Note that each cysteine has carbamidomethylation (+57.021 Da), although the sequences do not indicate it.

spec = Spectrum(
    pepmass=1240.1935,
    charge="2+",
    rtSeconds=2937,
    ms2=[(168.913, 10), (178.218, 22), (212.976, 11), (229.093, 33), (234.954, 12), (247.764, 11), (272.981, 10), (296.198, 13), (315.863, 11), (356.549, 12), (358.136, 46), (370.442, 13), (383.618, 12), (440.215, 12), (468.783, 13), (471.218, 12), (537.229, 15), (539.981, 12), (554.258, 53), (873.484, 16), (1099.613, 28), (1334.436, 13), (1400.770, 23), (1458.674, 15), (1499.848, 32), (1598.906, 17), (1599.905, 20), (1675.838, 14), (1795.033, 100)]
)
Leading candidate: NNEITIPVVVSTINLPTVTAEVR (prob. 90%)
Modifications: none | Formula: C109H187N29O36 | Theoretical neutral mass: 2478.3694 Da | Precursor mass error: +1.2 ppm | Intensity explained: 62% | Measured neutral mass: 2478.372 Da
Assigned peaks:
  1795.03 y17+
  554.26 b5-H2O+
  358.14 b3+
  229.09 b2+
  1499.85 y14+
  1099.61 y10+
  1400.77 y13+
  1599.91 y15+ iso1
  1598.91 y15+
  296.20 internal-PVV
  471.22 b4+

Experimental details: Sampled organism(s): Flavobacterium johnsoniae UW101. Sample conditions: strain: UW101; extract: SDS-PAGE gel bands, trypsin digest. Proteins were subjected to digestion with trypsin. Mass spectrometer: Orbitrap Fusion Lumos.